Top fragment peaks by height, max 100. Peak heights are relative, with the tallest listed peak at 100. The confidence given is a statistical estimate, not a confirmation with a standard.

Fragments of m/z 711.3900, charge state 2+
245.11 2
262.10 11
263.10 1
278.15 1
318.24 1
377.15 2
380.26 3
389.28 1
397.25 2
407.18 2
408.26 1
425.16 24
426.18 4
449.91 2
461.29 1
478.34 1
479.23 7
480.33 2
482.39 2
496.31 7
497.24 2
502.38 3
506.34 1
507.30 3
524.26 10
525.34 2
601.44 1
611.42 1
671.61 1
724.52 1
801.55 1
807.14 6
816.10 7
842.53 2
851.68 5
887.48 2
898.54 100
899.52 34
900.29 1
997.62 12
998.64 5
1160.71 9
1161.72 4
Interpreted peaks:
389.28 → y(3)+
502.38 → y(4)+
601.44 → y(5)+
898.54 → y(8)+
449.91 → y(8)++
997.62 → y(9)+
1160.71 → y(10)+
262.10 → b(2)+
425.16 → b(3)+
524.26 → b(4)+
245.11 → b(2)-NH3+
507.30 → b(4)-NH3+
496.31 → a(4)+
426.18 → b(3)+ 13C
525.34 → b(4)+ 13C
899.52 → y(8)+ 13C
998.64 → y(9)+ 13C
1161.72 → y(10)+ 13C
Interpretation: FNYVPAEVLIEK (high, 99%)
PTMs: none
Elemental formula: C68H104N14O19
Precursor mass error: +3.7 ppm
Share of listed intensity explained: 80%
Bonds covered: 6 of 11
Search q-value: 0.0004
Protein: Thioredoxin domain-containing protein (mhp009, Q602E1)
Residues: 655-666
Neutral mass: 1420.765 Da

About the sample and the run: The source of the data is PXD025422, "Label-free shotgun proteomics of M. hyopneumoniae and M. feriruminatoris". The study covers Mesomycoplasma hyopneumoniae 232 and Mycoplasma feriruminatoris. Washed cell pellets lysed in urea or SDS (FASP) buffer, reduced, alkylated, digested with Lys-C then trypsin, C18 desalted; nanoLC C18 120 min gradient on LTQ-Orbitrap Velos Pro, positive DDA top-20 CID. The sample: strain: 232; material: cells; medium: Hayflick medium without glucose with 0.5% sodium pyruvate; time: 48 h growth. The protease used was trypsin. MS/MS on LTQ Orbitrap Velos, fragmentation by CID. Fragment tolerance: 0.5 m/z.